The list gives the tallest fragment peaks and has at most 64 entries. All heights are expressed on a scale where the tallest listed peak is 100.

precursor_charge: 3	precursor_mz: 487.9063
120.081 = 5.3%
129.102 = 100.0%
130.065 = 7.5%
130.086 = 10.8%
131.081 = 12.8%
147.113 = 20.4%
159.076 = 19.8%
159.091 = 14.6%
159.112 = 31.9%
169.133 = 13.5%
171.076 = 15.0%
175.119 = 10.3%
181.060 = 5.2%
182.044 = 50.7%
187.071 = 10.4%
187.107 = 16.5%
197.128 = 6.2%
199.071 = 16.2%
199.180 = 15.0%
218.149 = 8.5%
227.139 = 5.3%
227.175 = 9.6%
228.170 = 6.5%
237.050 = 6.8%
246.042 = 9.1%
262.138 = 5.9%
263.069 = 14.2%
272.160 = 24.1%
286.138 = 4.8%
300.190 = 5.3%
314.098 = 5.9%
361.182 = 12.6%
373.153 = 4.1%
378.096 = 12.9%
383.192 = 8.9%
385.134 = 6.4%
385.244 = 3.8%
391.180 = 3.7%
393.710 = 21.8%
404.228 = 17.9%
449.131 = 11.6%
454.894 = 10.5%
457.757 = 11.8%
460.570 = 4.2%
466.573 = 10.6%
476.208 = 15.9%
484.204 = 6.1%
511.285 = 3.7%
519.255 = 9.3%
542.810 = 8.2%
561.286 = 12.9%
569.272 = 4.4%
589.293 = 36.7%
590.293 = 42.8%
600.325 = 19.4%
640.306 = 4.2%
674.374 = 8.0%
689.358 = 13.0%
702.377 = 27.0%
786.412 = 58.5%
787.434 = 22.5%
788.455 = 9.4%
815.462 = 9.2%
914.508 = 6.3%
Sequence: DM(+15.99)DAVKPVADWAK (0.99)
Bonds covered: 11 of 12
Ions assigned: 147.113 (y1); 218.149 (y2); 404.228 (y3); 519.255 (y4); 590.293 (y5); 689.358 (y6); 786.412 (y7); 393.710 (y7++); 914.508 (y8); 457.757 (y8++); 542.810 (y10++); 600.325 (y11++); 263.069 (b2); 378.096 (b3); 449.131 (b4); 129.102 (y1-H2O); 130.086 (y1-NH3); 199.071 (b2-CH4SO); 314.098 (b3-CH4SO); 385.134 (b4-CH4SO); 484.204 (b5-CH4SO); 466.573 (precursor-CH4SO+++); 286.138 (int. DAV); 373.153 (int. ADW); 383.192 (int. PVAD); 569.272 (int. PVADW); 640.306 (int. PVADWA); 159.091 (imm(W))
Likely also present: SALLLDADR, 2+, precursor 487.27. Ions: 159.076 (b2); 175.119 (y1); 272.160 (b3); 361.182 (y3); 385.244 (b4); 476.208 (y4); 589.293 (y5); 702.377 (y6); 815.462 (y7)

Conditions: The analysed material came from Marchantia polymorpha. Sample conditions: run type: fraction series; material: thallus with rhizoids; pooled conditions: Tak-1, Tak-2, Mpfer-1, Mpmri-1; extract: strong cation exchange fractionation; fraction: SCX fraction 6. Enzyme: trypsin. Instrument used: Q Exactive Plus. Fragmentation used: HCD.